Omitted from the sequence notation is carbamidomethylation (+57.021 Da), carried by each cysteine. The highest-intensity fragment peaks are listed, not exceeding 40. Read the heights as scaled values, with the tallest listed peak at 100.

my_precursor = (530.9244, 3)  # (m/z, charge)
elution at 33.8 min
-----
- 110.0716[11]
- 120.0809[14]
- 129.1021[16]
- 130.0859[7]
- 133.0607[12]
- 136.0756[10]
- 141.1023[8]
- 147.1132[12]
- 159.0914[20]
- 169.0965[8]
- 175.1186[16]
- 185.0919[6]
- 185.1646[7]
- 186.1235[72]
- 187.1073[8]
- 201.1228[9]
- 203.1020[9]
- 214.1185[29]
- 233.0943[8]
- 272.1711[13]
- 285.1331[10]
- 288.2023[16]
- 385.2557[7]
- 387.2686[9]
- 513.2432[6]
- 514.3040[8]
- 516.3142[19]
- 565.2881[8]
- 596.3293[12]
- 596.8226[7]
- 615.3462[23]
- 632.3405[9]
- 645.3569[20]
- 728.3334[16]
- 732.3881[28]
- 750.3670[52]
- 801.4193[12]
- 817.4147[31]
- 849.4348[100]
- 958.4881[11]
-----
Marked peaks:
y1+ +R: 175.1186
y3+ +LV: 387.2686
y4+ +E: 516.3142
y5+ +E: 645.3569
y6+ +S: 732.3881
b2+ +FH: 285.1331
b4+ +DL: 513.2432
b6+ +TN: 728.3334
H immonium: 110.0716
F immonium: 120.0809
Assignment: FHDLTNMSEELVR
Estimated probability: 0.99
Molecular formula: C68H107N19O23S
Calculated mass: 1589.7508 Da
Bonds covered: 8 of 12
Stretches of unproven order: F1-H2, D3-L4, T5-N6, L11-V12

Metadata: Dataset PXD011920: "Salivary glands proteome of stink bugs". Comparative proteomics of salivary glands from two phytophagous stink bugs, the invasive brown marmorated stink bug and the native southern green stink bug, to characterise salivary proteins potentially involved in plant-insect interactions. Salivary glands were dissected from mature females of each species and analysed by LC-MS/MS. Experimental condition: material: salivary glands (mature females); extract: soluble protein, trypsin digest. Protein cleavage by trypsin. Acquired on Q Exactive Plus.